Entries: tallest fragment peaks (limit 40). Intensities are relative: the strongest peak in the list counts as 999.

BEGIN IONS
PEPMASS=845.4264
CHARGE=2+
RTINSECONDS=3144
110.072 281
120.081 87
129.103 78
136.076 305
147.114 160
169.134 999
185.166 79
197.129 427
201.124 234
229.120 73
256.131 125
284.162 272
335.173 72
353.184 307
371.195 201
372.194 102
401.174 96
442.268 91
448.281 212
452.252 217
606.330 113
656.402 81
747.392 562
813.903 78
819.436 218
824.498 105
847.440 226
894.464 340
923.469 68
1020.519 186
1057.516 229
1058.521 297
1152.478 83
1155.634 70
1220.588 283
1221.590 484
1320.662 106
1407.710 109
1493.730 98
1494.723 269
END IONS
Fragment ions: 120.081 (imm F); 129.103 (y1-H2O); 136.076 (imm Y); 147.114 (y1); 169.134 (a2); 197.129 (b2); 201.124 (internal SI); 284.162 (b3); 353.184 (b4-H2O); 371.195 (b4); 448.281 (y4); 452.252 (b5-H2O); 747.392 (y7); 894.464 (y8); 1057.516 (y9); 1058.521 (y9 M+1); 1220.588 (y10); 1493.730 (y13)
Match: PVSSVYYFPSDTSIK
Posterior probability: 99%
Modifications: none; Elemental formula: C79H116N16O25; Monoisotopic mass: 1688.8298 Da; Matched intensity: 63%; Bonds covered: 9 of 14; From protein: Protein AFG1 (AFG1, P32317); Location: 283-297; Neutral mass: 1688.838 Da; Order not shown by the fragments: P1-V2, P9-D11, T12-I14

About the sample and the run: Source organism: Saccharomyces cerevisiae. Experimental condition: material: mitochondria; genotype: wild type; method: Orbitrap Exploris 480, DDA positive mode. Cleavage enzyme: trypsin. How were the ions fragmented? By HCD.